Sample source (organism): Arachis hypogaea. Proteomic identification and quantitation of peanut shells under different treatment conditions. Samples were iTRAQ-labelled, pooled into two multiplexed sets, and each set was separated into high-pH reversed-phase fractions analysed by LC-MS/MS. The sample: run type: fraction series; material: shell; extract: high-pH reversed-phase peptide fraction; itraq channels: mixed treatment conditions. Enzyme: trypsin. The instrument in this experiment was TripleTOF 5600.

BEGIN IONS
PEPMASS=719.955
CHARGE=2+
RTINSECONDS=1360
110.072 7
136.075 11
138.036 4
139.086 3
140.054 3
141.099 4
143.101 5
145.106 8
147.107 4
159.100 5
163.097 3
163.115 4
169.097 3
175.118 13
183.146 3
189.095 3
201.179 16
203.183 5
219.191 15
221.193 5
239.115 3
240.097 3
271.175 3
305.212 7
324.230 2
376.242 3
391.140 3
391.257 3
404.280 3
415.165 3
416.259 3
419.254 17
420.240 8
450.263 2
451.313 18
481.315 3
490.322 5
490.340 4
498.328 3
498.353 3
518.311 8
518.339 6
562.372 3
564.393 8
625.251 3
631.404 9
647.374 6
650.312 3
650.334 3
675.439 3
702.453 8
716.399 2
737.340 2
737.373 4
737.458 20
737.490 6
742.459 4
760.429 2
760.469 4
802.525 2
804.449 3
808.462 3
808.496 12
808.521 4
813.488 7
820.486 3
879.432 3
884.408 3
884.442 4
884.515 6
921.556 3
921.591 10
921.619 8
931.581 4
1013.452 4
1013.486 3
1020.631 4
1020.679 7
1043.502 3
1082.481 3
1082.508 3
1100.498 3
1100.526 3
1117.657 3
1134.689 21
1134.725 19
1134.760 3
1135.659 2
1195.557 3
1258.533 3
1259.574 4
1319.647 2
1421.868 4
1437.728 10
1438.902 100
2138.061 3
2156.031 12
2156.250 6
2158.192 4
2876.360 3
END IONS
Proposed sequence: [iTRAQ8plex]-NVLAPAAPILR (0.99)
PTMs: an iTRAQ 8-plex tag on the N-terminus; Molecular formula: C59[13C]7H115N18[15N]O16; Calculated monoisotopic mass: 1437.8974 Da; Backbone bonds with an ion: 6 of 10; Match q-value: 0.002; Protein match: Sulfite reductase [ferredoxin], chloroplastic (Ahy_B03g067018, A0A445A5G2); Location: 199-209; Organism: Arachis hypogaea; Observed mass: 1437.895 Da; Stretches of unproven order: P5-A7, P8-L10
Assignments:
precursor 1438.902
b9-NH3 1134.689
y7 737.458
b1 419.254
y1 175.118
y8 808.496
y9 921.591
b3 631.404
b4 702.453
b2 518.311
cleaved tag 305.212
a2 490.322
y10 1020.631
y4-NH3 481.315
y4 498.328
a1 391.257
y2-NH3 271.175